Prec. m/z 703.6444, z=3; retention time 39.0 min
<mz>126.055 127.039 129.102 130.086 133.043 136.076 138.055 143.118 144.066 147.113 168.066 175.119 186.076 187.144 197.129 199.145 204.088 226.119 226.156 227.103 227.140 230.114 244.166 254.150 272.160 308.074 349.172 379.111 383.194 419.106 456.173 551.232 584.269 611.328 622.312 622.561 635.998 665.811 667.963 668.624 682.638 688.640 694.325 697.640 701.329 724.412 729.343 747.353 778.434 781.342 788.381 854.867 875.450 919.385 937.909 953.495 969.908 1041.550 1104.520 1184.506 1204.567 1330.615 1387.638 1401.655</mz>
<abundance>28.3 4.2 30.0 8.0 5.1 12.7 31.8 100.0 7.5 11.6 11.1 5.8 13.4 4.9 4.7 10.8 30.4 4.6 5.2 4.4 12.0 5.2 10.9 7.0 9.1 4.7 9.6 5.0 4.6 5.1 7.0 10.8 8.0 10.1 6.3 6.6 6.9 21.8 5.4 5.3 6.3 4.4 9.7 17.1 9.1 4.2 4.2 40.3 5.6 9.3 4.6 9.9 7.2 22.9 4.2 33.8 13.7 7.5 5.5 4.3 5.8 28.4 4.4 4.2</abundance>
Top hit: (cam)-LTEM(ox)C(cam)APENDKPVSDSDK, moderate
Precursor neutral mass: 2107.911 Da
Annotated peaks:
143.12 → a1+
747.35 → y7+
129.10 → y1-H2O+
1330.62 → y12+
919.39 → y16++
665.81 → y12++
697.64 → precursor-H2O+++
969.91 → y17++
147.11 → y1+
244.17 → a2+
551.23 → y5+
854.87 → y15++
349.17 → y3+
781.34 → y14++
272.16 → b2+
701.33 → y13++
130.09 → y1-NH3+
584.27 → int(PENDK)
875.45 → y8+
456.17 → int(PEND)
254.15 → b2-H2O+
1104.52 → y10+
226.16 → int(KP)
133.04 → imm. C(cam)
379.11 → int(M(ox)C(cam)A)
308.07 → int(M(ox)C(cam))
197.13 → int(PV)
383.19 → b3-H2O+
227.10 → int(PE)
937.91 → y17-CH4SO++
1401.66 → y13+
729.34 → y7-H2O+

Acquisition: Sample organism: Bombyx mori. Digestion: trypsin. The measurements used Q Exactive HF as the mass spectrometer and HCD for fragmentation.